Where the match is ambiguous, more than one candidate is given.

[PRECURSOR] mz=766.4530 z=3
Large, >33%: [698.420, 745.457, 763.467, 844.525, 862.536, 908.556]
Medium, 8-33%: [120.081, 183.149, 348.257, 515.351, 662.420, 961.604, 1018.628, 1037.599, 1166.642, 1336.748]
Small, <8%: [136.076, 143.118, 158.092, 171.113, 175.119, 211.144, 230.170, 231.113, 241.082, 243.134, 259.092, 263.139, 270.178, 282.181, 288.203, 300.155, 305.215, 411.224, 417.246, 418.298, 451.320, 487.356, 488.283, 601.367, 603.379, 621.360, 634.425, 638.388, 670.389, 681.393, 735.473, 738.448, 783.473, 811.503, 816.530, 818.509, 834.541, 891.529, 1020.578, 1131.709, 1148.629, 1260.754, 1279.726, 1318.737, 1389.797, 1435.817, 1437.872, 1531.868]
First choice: (tmtpro)-PLFTVVGLEEPLPLAEIR
Match confidence: confident
Modified residues: a TMTpro tag on the N-terminus
Molecular formula: C102[13C]7H178N22[15N]2O29
Theoretical neutral mass: 2296.3367 Da
Precursor error: +0.2 ppm
Explained intensity: 90%
Cleavages seen: 16 of 17
Order not fixed by the main ion series: P1-L2
What each peak is:
120.081	imm. F
143.118	internal-GL-28
158.092	y1-17
171.113	internal-GL
175.119	y1
183.149	internal-PL-28
211.144	internal-PL
241.082	internal-EE-18
243.134	internal-LE
259.092	internal-EE
282.181	internal-PLA
288.203	y2
300.155	internal-GLE
305.215	whole tag
411.224	internal-PLAE
417.246	y3
487.356	a2
488.283	y4
515.351	b2
601.367	y5
621.360	internal-PLPLAE
634.425	a3
662.420	b3
681.393	y6-17
698.420	y6
735.473	a4
745.457	b4-18
763.467	b4
811.503	y7
834.541	a5
844.525	b5-18
862.536	b5
891.529	y8-17
908.556	y8
961.604	b6
1018.628	b7
1020.578	y9-17
1037.599	y9
1131.709	b8
1148.629	y10-18
1166.642	y10
1260.754	b9
1279.726	y11
1318.737	y12-18
1336.748	y12
1389.797	b10
1435.817	y13

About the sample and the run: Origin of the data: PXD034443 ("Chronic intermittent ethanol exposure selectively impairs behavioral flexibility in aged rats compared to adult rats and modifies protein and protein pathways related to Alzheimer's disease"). This sample is of Rattus norvegicus origin. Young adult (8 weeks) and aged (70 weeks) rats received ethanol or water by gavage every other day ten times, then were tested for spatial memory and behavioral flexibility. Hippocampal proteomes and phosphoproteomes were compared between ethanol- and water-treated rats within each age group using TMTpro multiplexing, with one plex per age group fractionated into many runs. The protease here was trypsin. MS instrument: Q Exactive HF.